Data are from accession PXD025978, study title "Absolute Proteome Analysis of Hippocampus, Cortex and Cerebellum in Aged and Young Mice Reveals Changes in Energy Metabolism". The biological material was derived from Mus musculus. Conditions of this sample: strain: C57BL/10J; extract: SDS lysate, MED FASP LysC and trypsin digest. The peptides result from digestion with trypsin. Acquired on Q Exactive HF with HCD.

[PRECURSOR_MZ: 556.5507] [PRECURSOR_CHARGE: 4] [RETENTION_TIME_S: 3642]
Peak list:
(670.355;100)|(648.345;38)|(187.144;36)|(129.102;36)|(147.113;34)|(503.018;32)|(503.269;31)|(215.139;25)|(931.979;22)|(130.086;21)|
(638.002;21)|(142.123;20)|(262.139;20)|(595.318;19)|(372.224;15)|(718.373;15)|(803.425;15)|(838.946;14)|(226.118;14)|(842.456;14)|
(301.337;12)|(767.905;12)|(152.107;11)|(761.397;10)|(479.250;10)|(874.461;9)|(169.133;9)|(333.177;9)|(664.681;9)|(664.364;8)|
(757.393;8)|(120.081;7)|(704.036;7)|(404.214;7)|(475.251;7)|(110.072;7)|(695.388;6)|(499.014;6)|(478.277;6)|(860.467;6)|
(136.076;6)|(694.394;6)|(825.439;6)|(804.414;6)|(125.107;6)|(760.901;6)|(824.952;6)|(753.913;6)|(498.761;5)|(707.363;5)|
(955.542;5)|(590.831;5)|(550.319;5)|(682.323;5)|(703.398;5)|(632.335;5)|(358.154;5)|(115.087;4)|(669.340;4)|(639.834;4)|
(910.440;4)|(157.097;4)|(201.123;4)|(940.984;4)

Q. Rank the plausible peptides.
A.
1) LTPQGQRDLDRIAGQVAAAN[Deamidated]K	0.99

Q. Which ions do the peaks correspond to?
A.
m/z 670.355: y19 3+
m/z 187.144: a2
m/z 129.102: y1-H2O
m/z 147.113: y1
m/z 503.018: y19 4+
m/z 503.269: y19 4+ isotope
m/z 215.139: b2
m/z 130.086: y1-NH3
m/z 638.002: y18 3+
m/z 262.139: y2
m/z 595.318: y17 3+
m/z 226.118: int(PQ)
m/z 333.177: y3
m/z 664.364: y13 2+
m/z 704.036: y20 3+
m/z 404.214: y4
m/z 475.251: y5
m/z 825.439: b15 2+
m/z 550.319: y11 2+
m/z 682.323: int(PQGQRD)